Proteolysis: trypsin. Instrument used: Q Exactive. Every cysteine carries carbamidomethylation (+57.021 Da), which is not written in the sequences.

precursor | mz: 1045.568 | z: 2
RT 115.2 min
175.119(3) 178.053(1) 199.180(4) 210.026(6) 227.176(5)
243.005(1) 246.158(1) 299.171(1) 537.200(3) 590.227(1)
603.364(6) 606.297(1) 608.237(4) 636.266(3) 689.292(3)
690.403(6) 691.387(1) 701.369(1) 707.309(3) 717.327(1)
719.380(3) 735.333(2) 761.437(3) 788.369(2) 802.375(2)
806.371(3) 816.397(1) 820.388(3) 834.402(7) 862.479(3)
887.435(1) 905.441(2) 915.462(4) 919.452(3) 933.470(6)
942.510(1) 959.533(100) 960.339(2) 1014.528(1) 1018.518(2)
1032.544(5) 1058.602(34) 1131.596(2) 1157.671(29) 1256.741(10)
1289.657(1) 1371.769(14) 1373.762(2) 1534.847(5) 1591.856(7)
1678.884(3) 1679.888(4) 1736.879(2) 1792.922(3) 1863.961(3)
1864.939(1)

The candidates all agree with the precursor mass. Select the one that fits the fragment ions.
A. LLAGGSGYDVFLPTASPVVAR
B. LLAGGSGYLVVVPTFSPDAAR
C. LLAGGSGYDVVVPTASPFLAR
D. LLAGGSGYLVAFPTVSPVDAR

Candidate C: LLAGGSGYDVVVPTASPFLAR. Series b and y, matched ions: 14 for A, 10 for B, 22 for C and 10 for D.

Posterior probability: 99%
Peak assignments:
- 175.119: y1
- 199.180: a2
- 227.176: b2
- 246.158: y2
- 299.171: int(LAGG)
- 603.364: y5
- 690.403: y6
- 701.369: b8-H2O
- 719.380: b8
- 761.437: y7
- 816.397: b9-H2O
- 834.402: b9
- 862.479: y8
- 915.462: b10-H2O
- 933.470: b10
- 942.510: y9-NH3
- 959.533: y9
- 1014.528: b11-H2O
- 1032.544: b11
- 1058.602: y10
- 1131.596: b12
- 1157.671: y11
- 1256.741: y12
- 1371.769: y13
- 1534.847: y14
- 1591.856: y15
- 1678.884: y16
- 1679.888: y16 M+1
- 1792.922: y18
- 1863.961: y19